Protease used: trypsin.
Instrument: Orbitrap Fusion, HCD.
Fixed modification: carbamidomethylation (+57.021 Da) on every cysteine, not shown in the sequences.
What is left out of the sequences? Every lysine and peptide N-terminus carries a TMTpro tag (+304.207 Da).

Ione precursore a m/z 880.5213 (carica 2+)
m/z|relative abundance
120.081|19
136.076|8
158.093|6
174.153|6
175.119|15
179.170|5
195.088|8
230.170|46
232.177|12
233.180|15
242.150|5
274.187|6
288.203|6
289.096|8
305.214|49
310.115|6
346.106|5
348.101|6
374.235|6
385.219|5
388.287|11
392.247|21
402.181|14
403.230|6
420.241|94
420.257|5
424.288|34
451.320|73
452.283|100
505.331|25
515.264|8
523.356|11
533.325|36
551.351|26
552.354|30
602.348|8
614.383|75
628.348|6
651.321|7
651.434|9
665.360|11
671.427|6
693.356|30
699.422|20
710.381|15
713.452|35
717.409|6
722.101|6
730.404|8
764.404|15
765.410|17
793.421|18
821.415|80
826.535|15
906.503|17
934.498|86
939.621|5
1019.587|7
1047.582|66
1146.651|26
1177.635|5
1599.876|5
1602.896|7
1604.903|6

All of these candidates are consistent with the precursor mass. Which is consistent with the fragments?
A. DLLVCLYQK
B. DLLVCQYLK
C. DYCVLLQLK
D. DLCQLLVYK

Pick D, DLCQLLVYK. Compare the matched b and y ions: 3 for A, 3 for B, 2 for C and 12 for D.

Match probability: 99%
Matched peaks: 136.076 [Y immonium]; 242.150 [int(QL)]; 289.096 [int(CQ)]; 305.214 [intact tag]; 392.247 [a1]; 402.181 [int(LCQ)]; 420.241 [b1]; 451.320 [y1]; 505.331 [a2]; 515.264 [int(LCQL)]; 533.325 [b2]; 614.383 [y2]; 665.360 [a3]; 693.356 [b3]; 713.452 [y3]; 793.421 [a4]; 821.415 [b4]; 826.535 [y4]; 906.503 [a5]; 934.498 [b5]; 939.621 [y5]; 1019.587 [a6]; 1047.582 [b6]; 1146.651 [b7]